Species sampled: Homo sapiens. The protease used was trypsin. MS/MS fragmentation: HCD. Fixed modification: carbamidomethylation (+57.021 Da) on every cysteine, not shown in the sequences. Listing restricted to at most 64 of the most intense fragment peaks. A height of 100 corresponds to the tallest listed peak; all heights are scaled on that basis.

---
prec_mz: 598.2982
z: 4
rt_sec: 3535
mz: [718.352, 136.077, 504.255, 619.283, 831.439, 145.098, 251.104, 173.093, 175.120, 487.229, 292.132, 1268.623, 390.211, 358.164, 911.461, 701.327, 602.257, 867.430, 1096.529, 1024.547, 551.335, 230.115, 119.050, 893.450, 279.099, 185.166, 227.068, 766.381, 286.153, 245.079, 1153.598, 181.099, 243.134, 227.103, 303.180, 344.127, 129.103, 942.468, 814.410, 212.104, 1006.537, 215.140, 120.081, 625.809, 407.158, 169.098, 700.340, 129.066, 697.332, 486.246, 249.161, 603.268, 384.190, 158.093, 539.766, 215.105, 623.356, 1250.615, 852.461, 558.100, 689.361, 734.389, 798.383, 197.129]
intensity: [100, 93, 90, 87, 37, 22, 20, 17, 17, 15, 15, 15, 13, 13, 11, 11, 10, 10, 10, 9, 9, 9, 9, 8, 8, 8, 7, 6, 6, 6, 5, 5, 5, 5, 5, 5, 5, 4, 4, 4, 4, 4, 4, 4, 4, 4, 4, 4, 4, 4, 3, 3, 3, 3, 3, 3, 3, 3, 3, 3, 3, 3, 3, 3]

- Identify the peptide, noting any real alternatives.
  TATQTGHTLLEDYQIVDNSQR
Reliability: high

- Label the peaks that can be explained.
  {"718.352": "y6", "136.077": "Y immonium", "504.255": "y4", "619.283": "y5", "831.439": "y7", "145.098": "a2", "251.104": "int(DY-CO)", "173.093": "b2", "175.120": "y1", "487.229": "y4-NH3", "292.132": "int(YQ)", "1268.623": "b12", "390.211": "y3", "358.164": "int(LED)", "911.461": "b9", "701.327": "y6-NH3", "602.257": "y5-NH3", "1024.547": "b10", "230.115": "int(TQ)", "893.450": "b9-H2O", "279.099": "int(DY)", "227.068": "int(ED-H2O)", "286.153": "y2-NH3", "245.079": "int(ED)", "1153.598": "b11", "243.134": "int(LE)", "303.180": "y2", "942.468": "y8-NH3", "814.410": "y7-NH3", "212.104": "int(TQ-H2O)", "1006.537": "b10-H2O", "215.140": "int(TL)", "625.809": "b12-H2O²⁺", "407.158": "int(DYQ)", "700.340": "y6-H2O", "697.332": "b7", "486.246": "y4-H2O", "384.190": "b4-H2O", "158.093": "y1-NH3", "215.105": "int(VD)", "1250.615": "b12-H2O", "798.383": "b8", "197.129": "int(TL-H2O)"}

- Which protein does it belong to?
  Spartin (SPART, Q8N0X7), residues 616 to 636.

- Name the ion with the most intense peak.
  m/z 718.352: y6, the last 6 residues (VDNSQR), charge 1+.

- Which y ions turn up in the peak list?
  y1, y2, y3, y4, y5, y6 and y7.

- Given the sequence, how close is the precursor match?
  Theoretical m/z = 598.2950, thus error = +5.3 ppm.